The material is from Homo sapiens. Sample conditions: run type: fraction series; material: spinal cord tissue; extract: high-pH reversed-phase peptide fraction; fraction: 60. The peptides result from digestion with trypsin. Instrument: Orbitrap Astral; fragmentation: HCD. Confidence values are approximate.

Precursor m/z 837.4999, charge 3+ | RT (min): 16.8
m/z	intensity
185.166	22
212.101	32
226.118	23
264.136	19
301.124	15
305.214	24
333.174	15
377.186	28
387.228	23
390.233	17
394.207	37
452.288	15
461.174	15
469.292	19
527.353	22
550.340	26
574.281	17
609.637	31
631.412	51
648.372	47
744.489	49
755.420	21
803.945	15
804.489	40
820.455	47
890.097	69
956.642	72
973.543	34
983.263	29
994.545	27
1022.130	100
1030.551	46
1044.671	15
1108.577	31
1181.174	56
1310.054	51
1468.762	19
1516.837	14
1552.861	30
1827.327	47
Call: [+304.2071]-VLNLVLPNLSLGPIDSSVLSR, high
Modified residues: a TMTpro tag on the N-terminus; Formula: C107[13C]7H197N27[15N]2O33; Calculated monoisotopic mass: 2509.4804 Da; Bonds covered: 6 of 20; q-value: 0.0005; Protein's organism: Homo sapiens; Measured neutral mass: 2509.478 Da; Stretches of unproven order: V1-N3, V5-L6, P7-L11, P13-D15, S16-R21
Peak labels:
648.372: y6+
973.543: y9+
1030.551: y10+
631.412: b3+
744.489: b4+
956.642: b6+
305.214: tag ion